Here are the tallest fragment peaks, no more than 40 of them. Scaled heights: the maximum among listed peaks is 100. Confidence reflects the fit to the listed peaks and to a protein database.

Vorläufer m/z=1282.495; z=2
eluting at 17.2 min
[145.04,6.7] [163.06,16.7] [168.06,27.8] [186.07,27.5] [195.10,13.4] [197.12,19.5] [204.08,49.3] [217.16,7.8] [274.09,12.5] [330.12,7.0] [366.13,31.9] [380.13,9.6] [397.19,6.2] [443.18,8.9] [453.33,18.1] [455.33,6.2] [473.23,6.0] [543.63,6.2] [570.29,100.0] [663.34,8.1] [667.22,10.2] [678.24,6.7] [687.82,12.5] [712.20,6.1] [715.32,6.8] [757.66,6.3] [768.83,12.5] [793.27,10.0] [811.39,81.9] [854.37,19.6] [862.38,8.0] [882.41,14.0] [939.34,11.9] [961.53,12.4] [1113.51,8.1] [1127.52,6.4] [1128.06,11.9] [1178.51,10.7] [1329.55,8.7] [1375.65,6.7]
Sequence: TGTC[Propionamide]NFDEYFSEGC[Carbamidomethyl]APGSPPNSR - 35%
Measured neutral mass: 2562.975 Da
Fragment ions:
[145.04,6.7](?) [163.06,16.7](?) [168.06,27.8](?) [186.07,27.5](?) [195.10,13.4](?) [197.12,19.5](?) [204.08,49.3](?) [217.16,7.8](?) [274.09,12.5](?) [330.12,7.0](?) [366.13,31.9](?) [380.13,9.6](?) [397.19,6.2](?) [443.18,8.9](?) [453.33,18.1](?) [455.33,6.2](?) [473.23,6.0](?) [543.63,6.2](?) [570.29,100.0](y5) [663.34,8.1](?) [667.22,10.2](?) [678.24,6.7](b6-NH3) [687.82,12.5](?) [712.20,6.1](?) [715.32,6.8](?) [757.66,6.3](?) [768.83,12.5](?) [793.27,10.0](b7-NH3) [811.39,81.9](y8) [854.37,19.6](?) [862.38,8.0](?) [882.41,14.0](y9) [939.34,11.9](b8) [961.53,12.4](?) [1113.51,8.1](?) [1127.52,6.4](?) [1128.06,11.9](?) [1178.51,10.7](?) [1329.55,8.7](?) [1375.65,6.7](?)

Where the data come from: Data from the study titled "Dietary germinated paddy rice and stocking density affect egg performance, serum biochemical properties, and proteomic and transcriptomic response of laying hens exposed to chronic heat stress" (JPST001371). Biological source: Gallus gallus. Recorded for this sample: strain: Hy-line Brown; material: serum; heat stress: chronic cyclic 27-35 °C; method: nanoLC-MS/MS Q-TOF positive mode. Enzyme used for proteolysis: trypsin.